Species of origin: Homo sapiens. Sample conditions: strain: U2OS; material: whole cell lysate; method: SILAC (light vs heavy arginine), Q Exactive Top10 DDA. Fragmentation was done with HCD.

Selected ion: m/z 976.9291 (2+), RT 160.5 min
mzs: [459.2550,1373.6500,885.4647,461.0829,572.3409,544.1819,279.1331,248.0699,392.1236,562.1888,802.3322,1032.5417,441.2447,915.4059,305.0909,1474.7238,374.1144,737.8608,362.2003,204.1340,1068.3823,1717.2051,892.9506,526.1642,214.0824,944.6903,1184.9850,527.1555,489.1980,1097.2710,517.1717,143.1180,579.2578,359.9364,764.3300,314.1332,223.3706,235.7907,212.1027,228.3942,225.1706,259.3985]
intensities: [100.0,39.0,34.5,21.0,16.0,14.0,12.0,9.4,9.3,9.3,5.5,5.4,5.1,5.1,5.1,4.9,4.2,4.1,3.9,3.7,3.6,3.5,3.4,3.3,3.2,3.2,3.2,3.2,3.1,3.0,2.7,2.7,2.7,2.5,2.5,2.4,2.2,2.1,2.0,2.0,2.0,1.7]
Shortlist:
#1 SC[+57.0215]GSSTPDEFPTDIPGTKG | 0.99
Molecular formula: C81H125N21O33S | Monoisotopic mass: 1951.8469 Da | Error: -1.7 ppm | Matched intensity: 71% | From protein: Eukaryotic translation initiation factor 2 subunit 3 (EIF2S3, P41091) | Taxon: Homo sapiens | Neutral mass: 1951.844 Da
Fragment assignments: y2 = 204.1340 | y4 = 362.2003 | y5 = 459.2550 | y6 = 572.3409 | y9 = 885.4647 | y10 = 1032.5417 | y13 = 1373.6500 | y14 = 1474.7238 | y14²⁺ = 737.8608 | b2 = 248.0699 | b3 = 305.0909 | b4 = 392.1236 | b10 = 1068.3823 | y5-H2O = 441.2447 | b4-H2O = 374.1144 | b6-H2O = 562.1888 | internal TPD = 314.1332 | internal PDEF = 489.1980